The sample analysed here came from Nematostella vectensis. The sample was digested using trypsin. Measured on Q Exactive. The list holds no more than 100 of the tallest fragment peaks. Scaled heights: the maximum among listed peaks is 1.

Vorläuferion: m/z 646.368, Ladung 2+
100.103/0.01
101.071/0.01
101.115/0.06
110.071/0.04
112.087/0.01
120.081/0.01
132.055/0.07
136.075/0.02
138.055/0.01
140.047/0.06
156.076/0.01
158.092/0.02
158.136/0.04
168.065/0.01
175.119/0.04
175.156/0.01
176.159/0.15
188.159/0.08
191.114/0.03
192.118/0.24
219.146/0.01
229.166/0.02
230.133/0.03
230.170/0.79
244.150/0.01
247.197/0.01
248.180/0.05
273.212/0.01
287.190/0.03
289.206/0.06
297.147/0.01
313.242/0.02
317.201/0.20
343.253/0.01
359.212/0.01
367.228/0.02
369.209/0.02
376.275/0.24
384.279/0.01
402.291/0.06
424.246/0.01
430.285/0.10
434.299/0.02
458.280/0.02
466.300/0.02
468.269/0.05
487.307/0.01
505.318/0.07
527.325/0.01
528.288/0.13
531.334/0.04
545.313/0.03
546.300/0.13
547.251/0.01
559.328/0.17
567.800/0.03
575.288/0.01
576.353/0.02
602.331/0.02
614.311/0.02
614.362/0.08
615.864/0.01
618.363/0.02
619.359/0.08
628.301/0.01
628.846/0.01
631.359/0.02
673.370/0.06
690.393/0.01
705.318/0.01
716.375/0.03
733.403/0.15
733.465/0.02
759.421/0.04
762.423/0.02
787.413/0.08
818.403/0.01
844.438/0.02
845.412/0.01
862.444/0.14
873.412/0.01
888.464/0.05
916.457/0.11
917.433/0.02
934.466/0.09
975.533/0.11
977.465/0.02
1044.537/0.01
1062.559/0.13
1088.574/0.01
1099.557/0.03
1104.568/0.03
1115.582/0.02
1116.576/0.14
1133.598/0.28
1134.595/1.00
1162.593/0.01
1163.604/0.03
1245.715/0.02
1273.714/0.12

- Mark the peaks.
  [(230.170, "intact tag"), (289.206, "a1"), (317.201, "b1"), (376.275, "y1"), (402.291, "a2"), (430.285, "b2"), (487.307, "y2-18"), (505.318, "y2"), (531.334, "a3"), (559.328, "b3"), (602.331, "y3-17"), (619.359, "y3"), (673.370, "b4"), (716.375, "y4-17"), (733.403, "y4"), (759.421, "a5"), (787.413, "b5"), (844.438, "y5-18"), (845.412, "y5-17"), (862.444, "y5"), (888.464, "a6"), (916.457, "b6"), (975.533, "y6")]

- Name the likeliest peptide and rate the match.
  [TMT6plex]-SLENNEK[TMT6plex]
Probability: 0.99

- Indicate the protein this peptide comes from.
  RING-type domain-containing protein (NEMVEDRAFT_v1g198272, A7RK42), residues 107 to 113.